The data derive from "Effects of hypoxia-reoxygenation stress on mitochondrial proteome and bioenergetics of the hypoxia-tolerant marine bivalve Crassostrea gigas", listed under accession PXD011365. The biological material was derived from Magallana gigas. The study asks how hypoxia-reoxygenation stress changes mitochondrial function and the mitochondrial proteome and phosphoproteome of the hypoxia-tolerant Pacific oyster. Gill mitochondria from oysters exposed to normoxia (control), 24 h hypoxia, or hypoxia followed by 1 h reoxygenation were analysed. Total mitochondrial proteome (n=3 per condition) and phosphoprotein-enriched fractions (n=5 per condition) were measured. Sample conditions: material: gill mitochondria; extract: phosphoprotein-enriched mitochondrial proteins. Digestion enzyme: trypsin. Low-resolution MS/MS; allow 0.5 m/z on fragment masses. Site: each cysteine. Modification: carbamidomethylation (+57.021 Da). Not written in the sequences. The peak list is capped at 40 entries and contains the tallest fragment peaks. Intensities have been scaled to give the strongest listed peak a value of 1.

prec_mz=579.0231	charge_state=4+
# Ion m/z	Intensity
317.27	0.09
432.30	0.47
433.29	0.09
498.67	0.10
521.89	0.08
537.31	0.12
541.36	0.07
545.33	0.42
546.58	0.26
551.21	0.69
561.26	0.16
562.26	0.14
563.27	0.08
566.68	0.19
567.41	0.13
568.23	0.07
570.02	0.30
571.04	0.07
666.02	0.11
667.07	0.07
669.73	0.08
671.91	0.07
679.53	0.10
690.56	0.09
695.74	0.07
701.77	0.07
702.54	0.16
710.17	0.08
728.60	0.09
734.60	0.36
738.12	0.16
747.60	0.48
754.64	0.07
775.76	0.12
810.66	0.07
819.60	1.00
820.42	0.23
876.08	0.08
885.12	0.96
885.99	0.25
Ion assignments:
m/z 317.27: y3
m/z 432.30: y4
m/z 545.33: y5
m/z 570.02: y10++
m/z 695.74: y18+++
m/z 738.12: b13++
m/z 819.60: b14++
m/z 885.12: b15++
m/z 710.17: b6-NH3
m/z 876.08: b15-H2O++
m/z 433.29: y4 13C
Call: LDNCHSTPIHVAEYMLDAAR (probable)
Mods: only the fixed ones; Precursor mass error: -1.9 ppm; Explained intensity: 45%; Cleavages seen: 7 of 19